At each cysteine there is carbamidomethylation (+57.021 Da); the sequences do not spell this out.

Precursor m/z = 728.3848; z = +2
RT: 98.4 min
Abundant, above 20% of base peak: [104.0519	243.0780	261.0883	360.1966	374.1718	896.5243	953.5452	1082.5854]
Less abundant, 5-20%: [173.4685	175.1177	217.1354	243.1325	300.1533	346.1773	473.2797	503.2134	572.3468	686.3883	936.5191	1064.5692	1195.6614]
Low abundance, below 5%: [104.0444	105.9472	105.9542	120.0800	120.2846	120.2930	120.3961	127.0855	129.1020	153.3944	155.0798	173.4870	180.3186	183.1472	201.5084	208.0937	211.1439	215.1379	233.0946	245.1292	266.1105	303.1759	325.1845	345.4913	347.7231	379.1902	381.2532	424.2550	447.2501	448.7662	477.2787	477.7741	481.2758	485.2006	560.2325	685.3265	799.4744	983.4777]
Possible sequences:
1) [Acetyl]-SMLEGPLNVLGQR 99%
Modified residues: acetylation on the N-terminus
Theoretical neutral mass: 1454.7551 Da
Precursor error: -0.1 ppm
Matched intensity: 90%
Bonds covered: 11 of 12
Annotated peaks: y9 (953.5452) | b2-H2O (243.0780) | y10 (1082.5854) | y8 (896.5243) | b3 (374.1718) | b2 (261.0883) | M immonium (104.0519) | y3 (360.1966) | y4 (473.2797) | y6 (686.3883) | internal-LE (243.1325) | y5 (572.3468) | internal-ML-CO (217.1354) | y1 (175.1177) | a3 (346.1773) | y10-H2O (1064.5692) | y11 (1195.6614) | y9-NH3 (936.5191) | b4 (503.2134) | internal-LEG (300.1533) | internal-PLN (325.1845) | b9 (983.4777) | y8++ (448.7662) | b5 (560.2325) | internal-LE-CO (215.1379) | internal-ML (245.1292) | a2 (233.0946) | y9++ (477.2787) | y7 (799.4744) | internal-PL (211.1439) | y2 (303.1759) | b4-H2O (485.2006) | internal-GP (155.0798) | internal-PL-CO (183.1472) | internal-PLNV (424.2550) | internal-GP-CO (127.0855)

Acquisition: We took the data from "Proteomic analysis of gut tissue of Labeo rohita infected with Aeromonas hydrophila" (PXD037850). The biological source of the sample is Labeo rohita. Sample conditions: material: intestine tissue; treatment: vehicle (PBS injection); time: 48 hours post infection. Enzyme: trypsin. The fragmentation method was HCD, and the measurements were made on Orbitrap Fusion.